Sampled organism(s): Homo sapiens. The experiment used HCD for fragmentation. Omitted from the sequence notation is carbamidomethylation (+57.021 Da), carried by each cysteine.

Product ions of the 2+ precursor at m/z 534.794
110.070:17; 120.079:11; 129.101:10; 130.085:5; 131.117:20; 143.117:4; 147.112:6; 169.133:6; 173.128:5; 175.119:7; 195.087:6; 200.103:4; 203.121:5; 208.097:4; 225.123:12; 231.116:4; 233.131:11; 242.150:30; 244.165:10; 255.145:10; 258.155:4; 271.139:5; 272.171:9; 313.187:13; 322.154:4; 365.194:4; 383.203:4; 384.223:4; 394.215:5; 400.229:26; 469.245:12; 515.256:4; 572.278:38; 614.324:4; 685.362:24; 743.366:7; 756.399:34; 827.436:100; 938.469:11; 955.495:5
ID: IQAALGDQPR, 0.99
Modifications: none | Chemical formula: C45H77N15O15 | Theoretical neutral mass: 1067.5724 Da | Protein: U5 small nuclear ribonucleoprotein 200 kDa helicase (SNRNP200, O75643) | Organism: Homo sapiens | Measured neutral mass: 1067.573 Da
Peak assignments: [(175.119, "y1"), (200.103, "int. QA"), (225.123, "b2-NH3"), (242.150, "b2"), (255.145, "y2-NH3"), (271.139, "int. QAA"), (272.171, "y2"), (313.187, "b3"), (383.203, "y3-NH3"), (384.223, "b4"), (400.229, "y3"), (469.245, "y9-H2O^2"), (515.256, "y4"), (572.278, "y5"), (685.362, "y6"), (756.399, "y7"), (827.436, "y8"), (938.469, "y9-NH3"), (955.495, "y9")]